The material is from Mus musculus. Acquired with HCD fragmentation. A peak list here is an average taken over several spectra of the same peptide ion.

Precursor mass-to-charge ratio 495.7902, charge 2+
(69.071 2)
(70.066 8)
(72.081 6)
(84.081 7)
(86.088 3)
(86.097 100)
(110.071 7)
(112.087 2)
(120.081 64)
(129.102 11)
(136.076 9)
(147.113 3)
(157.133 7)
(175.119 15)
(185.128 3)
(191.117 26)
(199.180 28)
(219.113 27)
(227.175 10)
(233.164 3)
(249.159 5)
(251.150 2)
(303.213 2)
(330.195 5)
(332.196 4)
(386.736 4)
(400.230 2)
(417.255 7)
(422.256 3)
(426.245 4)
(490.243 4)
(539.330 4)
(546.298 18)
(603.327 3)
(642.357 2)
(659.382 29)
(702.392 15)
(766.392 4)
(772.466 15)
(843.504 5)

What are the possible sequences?
FAILENKR (0.99)

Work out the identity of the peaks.
* 84.081 = imm. K-NH3
* 86.097 = imm. L/I
* 112.087 = imm. R-NH3
* 120.081 = imm. F
* 157.133 = int AI-CO
* 175.119 = y1
* 185.128 = int AI
* 191.117 = a2
* 199.180 = int IL-CO
* 219.113 = b2
* 227.175 = int IL
* 303.213 = y2
* 330.195 = y5++
* 332.196 = b3
* 386.736 = y6++
* 400.230 = y3-NH3
* 417.255 = y3
* 422.256 = y7++
* 546.298 = y4
* 642.357 = y5-NH3
* 659.382 = y5
* 772.466 = y6
* 843.504 = y7